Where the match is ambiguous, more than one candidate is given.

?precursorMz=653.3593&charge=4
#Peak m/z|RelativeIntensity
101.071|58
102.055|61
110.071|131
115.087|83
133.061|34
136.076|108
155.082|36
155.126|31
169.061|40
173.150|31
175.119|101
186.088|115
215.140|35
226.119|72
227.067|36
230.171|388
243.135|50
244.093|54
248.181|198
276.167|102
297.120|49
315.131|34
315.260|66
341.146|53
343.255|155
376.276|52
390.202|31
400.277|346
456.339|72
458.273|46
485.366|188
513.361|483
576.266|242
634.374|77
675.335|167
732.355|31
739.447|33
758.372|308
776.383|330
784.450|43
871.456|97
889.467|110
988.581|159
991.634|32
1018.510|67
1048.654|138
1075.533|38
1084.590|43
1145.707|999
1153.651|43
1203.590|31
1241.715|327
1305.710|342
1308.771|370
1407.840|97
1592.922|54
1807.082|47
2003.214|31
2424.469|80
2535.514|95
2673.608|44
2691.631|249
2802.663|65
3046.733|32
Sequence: [+229.1629]-C[+57.0215]ADVTLEGQVYPGK[+229.1629]GGGSK[+229.1629] (confidence 99%)
Mods: a TMT 6/10/11-plex tag on the N-terminus, carbamidomethylation on C1, a TMT 6/10/11-plex tag on K14 and a TMT 6/10/11-plex tag on K19
Molecular formula: C105[13C]12H191N26[15N]3O35S
Calculated monoisotopic mass: 2609.4092 Da
Intensity explained: 55%
Bond coverage: 14 of 18
Taxon: Homo sapiens
Order not shown by the fragments: A2-D3, G15-S18
Assignments:
  101.071 imm. Q
  102.055 imm. E
  136.076 imm. Y
  155.082 int PG
  186.088 int GQ
  215.140 int TL
  230.171 tag ion
  243.135 int LE
  297.120 int EGQ-H2O
  315.131 int EGQ
  376.276 y(1)+
  390.202 b(1)+
  576.266 b(3)+
  634.374 y(5)+
  675.335 b(4)+
  758.372 b(5)-H2O+
  776.383 b(5)+
  871.456 b(6)-H2O+
  889.467 b(6)+
  991.634 y(6)+
  1018.510 b(7)+
  1048.654 y(7)+
  1075.533 b(8)+
  1145.707 y(8)+
  1203.590 b(9)+
  1305.710 precursor++
  1308.771 y(9)+
  1407.840 y(10)+
  1592.922 y(12)+

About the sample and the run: The sample was sourced from Homo sapiens. Recorded for this sample: strain: iPSC line with NKX2-1 GFP and SFTPC tdTomato reporters; material: iPSC-derived alveolar epithelial type 2 cells; genotype: doxycycline-inducible KRAS G12D in AAVS1; extract: whole proteome; tmt mix: doxycycline vs vehicle. Protease for the digest: trypsin. Instrument of acquisition: Q Exactive HF-X. Processing: isotope clusters collapsed and converted to charge 1; other peaks left as measured.